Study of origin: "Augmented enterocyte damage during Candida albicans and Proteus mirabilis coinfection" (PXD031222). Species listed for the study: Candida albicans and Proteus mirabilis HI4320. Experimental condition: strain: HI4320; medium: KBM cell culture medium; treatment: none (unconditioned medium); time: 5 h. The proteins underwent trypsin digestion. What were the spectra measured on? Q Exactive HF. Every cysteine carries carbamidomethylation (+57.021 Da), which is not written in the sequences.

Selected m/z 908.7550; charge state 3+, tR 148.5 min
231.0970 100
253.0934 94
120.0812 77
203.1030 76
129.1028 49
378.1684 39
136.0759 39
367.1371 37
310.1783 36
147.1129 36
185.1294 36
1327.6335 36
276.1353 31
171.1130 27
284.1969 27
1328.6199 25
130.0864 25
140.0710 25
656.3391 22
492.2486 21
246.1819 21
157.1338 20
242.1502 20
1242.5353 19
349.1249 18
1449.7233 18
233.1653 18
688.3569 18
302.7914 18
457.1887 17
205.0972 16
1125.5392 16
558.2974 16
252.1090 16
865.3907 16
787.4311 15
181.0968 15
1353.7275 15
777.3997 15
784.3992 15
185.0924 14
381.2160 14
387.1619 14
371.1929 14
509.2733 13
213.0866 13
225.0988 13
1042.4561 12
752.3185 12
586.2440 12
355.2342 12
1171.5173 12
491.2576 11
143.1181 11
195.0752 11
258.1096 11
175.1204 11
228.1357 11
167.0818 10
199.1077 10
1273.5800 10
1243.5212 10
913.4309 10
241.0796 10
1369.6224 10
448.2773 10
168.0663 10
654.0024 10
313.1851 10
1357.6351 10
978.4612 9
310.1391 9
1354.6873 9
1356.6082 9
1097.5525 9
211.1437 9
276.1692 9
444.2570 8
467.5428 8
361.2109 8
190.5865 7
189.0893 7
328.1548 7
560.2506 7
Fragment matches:
imm(F): 120.0812
y1-H2O: 129.1028
y1-NH3: 130.0864
imm(Y): 136.0759
y1: 147.1129
a2: 203.1030
b2-H2O: 213.0866
b2: 231.0970
y2: 310.1783
b3: 378.1684
y3: 381.2160
int(DRD): 387.1619
b4: 491.2576
y4-NH3: 492.2486
y4: 509.2733
y5: 656.3391
y6: 784.3992
y7: 913.4309
y16 2+: 978.4612
y9: 1171.5173
b10: 1242.5353
y11: 1369.6224
Peptide candidates:
1. TEFLFMDRDSLPTEEEQFQAYK: secure
Formula: C122H178N28O41S; Calculated mass: 2723.2425 Da; Bond coverage: 14 of 21; Source protein: Phosphoenolpyruvate-protein phosphotransferase (ptsI, B4EZR7); Position in protein: 297-318; Protein's organism: Proteus mirabilis; Measured neutral mass: 2723.243 Da
Likely interfering peptide: LAVALQEIEFKQPEIQVVNNVDVK, 3+, precursor 908.50. Ions: b2 185.1294, y2 246.1819, b3 284.1969, b4 355.2342, y3 361.2109, y7 787.4311